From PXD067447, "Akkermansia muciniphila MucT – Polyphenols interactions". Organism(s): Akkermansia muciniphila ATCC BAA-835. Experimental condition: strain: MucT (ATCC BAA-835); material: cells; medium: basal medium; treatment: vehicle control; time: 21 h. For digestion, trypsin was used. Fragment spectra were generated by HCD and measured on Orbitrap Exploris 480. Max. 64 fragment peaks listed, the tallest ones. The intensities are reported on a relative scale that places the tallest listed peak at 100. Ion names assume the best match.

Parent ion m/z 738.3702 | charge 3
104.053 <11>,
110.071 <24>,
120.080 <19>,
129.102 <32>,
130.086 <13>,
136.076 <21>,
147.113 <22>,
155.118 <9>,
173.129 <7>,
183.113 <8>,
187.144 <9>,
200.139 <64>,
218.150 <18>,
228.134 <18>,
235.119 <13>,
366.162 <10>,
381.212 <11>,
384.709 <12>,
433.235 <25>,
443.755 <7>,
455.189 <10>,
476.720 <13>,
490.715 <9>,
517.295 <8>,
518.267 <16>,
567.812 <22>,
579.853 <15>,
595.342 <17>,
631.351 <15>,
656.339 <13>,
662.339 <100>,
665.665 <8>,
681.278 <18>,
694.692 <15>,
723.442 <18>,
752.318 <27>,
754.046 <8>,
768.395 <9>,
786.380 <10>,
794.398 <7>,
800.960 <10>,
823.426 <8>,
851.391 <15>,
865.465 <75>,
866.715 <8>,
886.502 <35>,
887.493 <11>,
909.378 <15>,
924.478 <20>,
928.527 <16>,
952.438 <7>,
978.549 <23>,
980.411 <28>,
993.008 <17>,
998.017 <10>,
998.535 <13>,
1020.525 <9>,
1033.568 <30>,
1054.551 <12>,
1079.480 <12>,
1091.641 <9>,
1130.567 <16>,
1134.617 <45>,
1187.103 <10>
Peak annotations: 104.053: immonium M, 110.071: immonium H, 120.080: immonium F, 129.102: y1-H2O, 130.086: y1-NH3, 136.076: immonium Y, 147.113: y1, 200.139: y2-H2O, 218.150: y2, 235.119: int(PH), 366.162: b3, 381.212: y3, 443.755: y7^2, 455.189: b8^2, 490.715: b9^2, 517.295: y8^2, 567.812: y9^2, 595.342: y5, 662.339: y17^3, 694.692: y18^3, 723.442: y6, 851.391: b15-H2O^2, 886.502: y7, 909.378: b8, 924.478: y16^2, 980.411: b9, 993.008: y17^2, 1033.568: y8, 1079.480: b10, 1134.617: y9
Putative IDs:
1. MPHGEELDAVTFYKTLYAK | 0.99
Mods: none
Chemical formula: C102H153N23O30S
Theoretical neutral mass: 2212.0874 Da
Mass error: +0.6 ppm
Share of listed intensity explained: 58%
Bonds covered: 13 of 18
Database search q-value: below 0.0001
From protein: FeS assembly ATPase SufC (Amuc_0487, B2UNV5)
Precursor neutral mass: 2212.089 Da
Residues whose order the peaks leave open: G4-D8, T15-L16
Apparently also in the isolation window: NIGYLTDVHPKDAPGEKPSAPIADLILPHLGANTR (5+), giving 228.134: b2, 518.267: y5, 631.351: y6, 865.465: y8, 978.549: y9